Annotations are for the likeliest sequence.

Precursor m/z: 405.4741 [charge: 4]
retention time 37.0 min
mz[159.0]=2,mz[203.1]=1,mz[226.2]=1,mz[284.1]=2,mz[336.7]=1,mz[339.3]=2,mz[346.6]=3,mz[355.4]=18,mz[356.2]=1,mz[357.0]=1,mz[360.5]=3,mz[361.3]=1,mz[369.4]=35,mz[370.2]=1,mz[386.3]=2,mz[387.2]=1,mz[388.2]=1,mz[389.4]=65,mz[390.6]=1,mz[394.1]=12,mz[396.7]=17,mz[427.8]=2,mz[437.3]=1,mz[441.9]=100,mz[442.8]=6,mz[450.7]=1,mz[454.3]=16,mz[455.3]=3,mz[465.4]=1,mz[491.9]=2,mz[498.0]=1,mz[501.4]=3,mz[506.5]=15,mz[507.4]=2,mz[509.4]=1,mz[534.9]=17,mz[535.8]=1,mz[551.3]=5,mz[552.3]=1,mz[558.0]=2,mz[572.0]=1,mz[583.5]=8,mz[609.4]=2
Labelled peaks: [(441.9, "y7++"), (534.9, "y8++"), (583.5, "y9++"), (339.3, "b3+"), (454.3, "b4+"), (551.3, "b5+"), (369.4, "b6++"), (159.0, "imm W"), (455.3, "b4+ iso1"), (552.3, "b5+ iso1")]
Leading candidate: KPIDPWGRPYVYK [near certain]
Modified residues: none; Formula: C79H115N19O18; Calculated monoisotopic mass: 1617.8667 Da; Precursor error: +0.3 ppm; Bond coverage: 4 of 12

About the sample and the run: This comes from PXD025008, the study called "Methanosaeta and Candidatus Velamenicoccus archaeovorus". Recorded for this sample: run type: fraction series; organism: Methanosaeta and Candidatus Velamenicoccus archaeovorus (enrichment culture); material: cells; medium: methanogenic medium with limonene as carbon source; extract: 10 000 S pellet (10kS cells); fraction: gel slice 10. The protease used was trypsin. Fragmentation was carried out by CID, with LTQ Orbitrap Velos as the instrument. Low-resolution MS/MS; allow 0.5 m/z on fragment masses.